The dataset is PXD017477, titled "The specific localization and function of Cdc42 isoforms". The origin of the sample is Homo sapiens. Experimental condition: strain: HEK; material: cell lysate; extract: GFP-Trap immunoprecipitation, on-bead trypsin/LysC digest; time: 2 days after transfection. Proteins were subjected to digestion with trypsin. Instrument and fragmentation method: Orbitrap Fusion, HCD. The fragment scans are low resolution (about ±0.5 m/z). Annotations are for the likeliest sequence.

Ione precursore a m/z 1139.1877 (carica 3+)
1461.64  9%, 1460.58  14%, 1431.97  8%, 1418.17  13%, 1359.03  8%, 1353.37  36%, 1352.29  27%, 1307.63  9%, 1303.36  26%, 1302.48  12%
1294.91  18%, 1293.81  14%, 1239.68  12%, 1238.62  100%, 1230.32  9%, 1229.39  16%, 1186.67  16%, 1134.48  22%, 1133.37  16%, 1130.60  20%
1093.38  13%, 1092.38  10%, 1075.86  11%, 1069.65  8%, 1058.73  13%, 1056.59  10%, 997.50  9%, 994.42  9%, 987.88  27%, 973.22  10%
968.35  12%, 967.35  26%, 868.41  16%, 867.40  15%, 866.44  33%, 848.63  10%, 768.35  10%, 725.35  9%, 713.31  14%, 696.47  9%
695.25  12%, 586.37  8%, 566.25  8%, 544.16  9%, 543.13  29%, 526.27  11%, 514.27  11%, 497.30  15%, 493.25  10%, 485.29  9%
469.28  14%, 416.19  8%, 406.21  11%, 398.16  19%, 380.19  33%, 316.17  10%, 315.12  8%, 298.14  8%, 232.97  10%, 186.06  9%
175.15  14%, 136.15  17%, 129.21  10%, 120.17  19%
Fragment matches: y3++ +SDK (175.15), y4 +G (406.21), y5 +S (493.25), y8 +PFE (866.44), y9 +K (994.42), y12 +ANQ (1307.63), y18++ (967.35), y24++ (1302.48), y25++ +V (1352.29), y27++ +SE (1460.58), b3 +YSF (398.16), b4 +V (497.30), b6 +SE (713.31), y1-H2O (129.21), b3-H2O (380.19), b5-H2O (566.25), b6-H2O (695.25), b10-H2O (1134.48), a4 (469.28), p-H2O+++ (1133.37), immonium F (120.17), immonium Y (136.15), y8 isotope (867.40)
Top candidate: YSFVSEVEPNDTDPLDSNVANQKPFESGSDK (highly likely)
PTMs: none
Chemical formula: C147H219N37O57
Calculated monoisotopic mass: 3414.5376 Da
Precursor error: +1.1 ppm
Explained intensity: 38%
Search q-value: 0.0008
Taxon: Homo sapiens
Residues the ladder does not order: Y1-F3, S5-E6, E8-D13, P14-V19, A20-Q22, P24-E26, S29-K31